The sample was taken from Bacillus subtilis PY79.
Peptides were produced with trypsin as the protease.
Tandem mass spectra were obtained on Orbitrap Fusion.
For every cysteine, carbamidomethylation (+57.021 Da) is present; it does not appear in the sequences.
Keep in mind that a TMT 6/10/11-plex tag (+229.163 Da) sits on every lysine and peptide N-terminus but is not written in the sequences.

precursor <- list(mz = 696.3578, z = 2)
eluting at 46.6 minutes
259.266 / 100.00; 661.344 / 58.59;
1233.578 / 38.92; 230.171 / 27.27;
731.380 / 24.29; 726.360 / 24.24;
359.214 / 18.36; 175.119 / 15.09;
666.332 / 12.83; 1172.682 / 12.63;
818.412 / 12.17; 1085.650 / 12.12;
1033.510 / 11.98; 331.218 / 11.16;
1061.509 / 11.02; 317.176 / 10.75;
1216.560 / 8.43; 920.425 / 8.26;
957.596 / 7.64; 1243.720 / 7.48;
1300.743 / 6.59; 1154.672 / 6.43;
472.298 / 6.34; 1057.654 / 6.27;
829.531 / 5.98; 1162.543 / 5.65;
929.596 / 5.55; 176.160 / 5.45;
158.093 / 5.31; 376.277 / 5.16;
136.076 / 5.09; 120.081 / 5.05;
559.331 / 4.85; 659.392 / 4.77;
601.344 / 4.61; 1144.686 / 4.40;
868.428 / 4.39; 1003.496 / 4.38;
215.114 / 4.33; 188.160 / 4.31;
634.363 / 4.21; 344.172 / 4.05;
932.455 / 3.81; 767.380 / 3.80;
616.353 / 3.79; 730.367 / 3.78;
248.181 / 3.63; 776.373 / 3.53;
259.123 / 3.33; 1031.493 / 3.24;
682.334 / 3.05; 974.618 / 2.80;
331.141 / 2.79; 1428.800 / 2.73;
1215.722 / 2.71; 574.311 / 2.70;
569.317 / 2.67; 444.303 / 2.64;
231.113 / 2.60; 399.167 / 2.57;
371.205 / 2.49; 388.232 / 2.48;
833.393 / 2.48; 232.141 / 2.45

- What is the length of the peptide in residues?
  Residues: 11.

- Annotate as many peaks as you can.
  y1 = 175.119, y2 = 232.141, y4 = 388.232, y5 = 574.311, y6 = 661.344, y7 = 776.373, y8 = 833.393, y9 = 920.425, y10 = 1033.510, b1 = 359.214, b2 = 472.298, b3 = 559.331, b4 = 616.353, b5 = 731.380, b6 = 818.412, b8 = 1061.509, y1-NH3 = 158.093, y2-NH3 = 215.114, y4-NH3 = 371.205, a1 = 331.218, a2 = 444.303, internal-SWG = 331.141, intact tag = 230.171

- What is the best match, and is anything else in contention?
  EISGDSWGVGR
Certainty: 99%

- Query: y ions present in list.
  y1, y2, y4, y5, y6, y7, y8, y9 and y10.